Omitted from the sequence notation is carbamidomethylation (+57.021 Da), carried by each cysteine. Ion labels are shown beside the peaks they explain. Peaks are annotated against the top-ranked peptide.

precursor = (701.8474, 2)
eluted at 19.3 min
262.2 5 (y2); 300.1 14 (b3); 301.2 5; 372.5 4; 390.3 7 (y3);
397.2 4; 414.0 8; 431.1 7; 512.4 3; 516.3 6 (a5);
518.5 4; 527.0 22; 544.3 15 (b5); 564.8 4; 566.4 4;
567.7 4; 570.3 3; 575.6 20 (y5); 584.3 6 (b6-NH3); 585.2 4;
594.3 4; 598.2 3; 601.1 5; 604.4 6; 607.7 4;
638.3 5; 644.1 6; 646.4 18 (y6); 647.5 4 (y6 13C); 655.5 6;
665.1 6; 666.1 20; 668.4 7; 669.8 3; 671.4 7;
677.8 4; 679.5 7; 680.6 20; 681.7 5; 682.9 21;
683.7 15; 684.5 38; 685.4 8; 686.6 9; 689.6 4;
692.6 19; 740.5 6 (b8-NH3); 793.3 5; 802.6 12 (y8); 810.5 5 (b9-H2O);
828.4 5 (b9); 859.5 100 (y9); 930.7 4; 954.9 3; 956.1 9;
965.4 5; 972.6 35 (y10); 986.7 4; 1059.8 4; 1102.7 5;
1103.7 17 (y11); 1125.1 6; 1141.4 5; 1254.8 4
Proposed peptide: NGQMIGVGAGQQSR (99%)
Modified residues: none
Theoretical neutral mass: 1401.6783 Da
Mass error: +1.4 ppm
Matched intensity: 43%
Bonds covered: 8 of 13
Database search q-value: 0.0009
Observed mass: 1401.680 Da
Order not shown by the fragments: N1-Q3, V7-G8, G10-Q11, S13-R14

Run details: Protease: trypsin. Spectra were acquired by CID fragmentation. Fragment masses are of low resolution, good to about 0.5 m/z.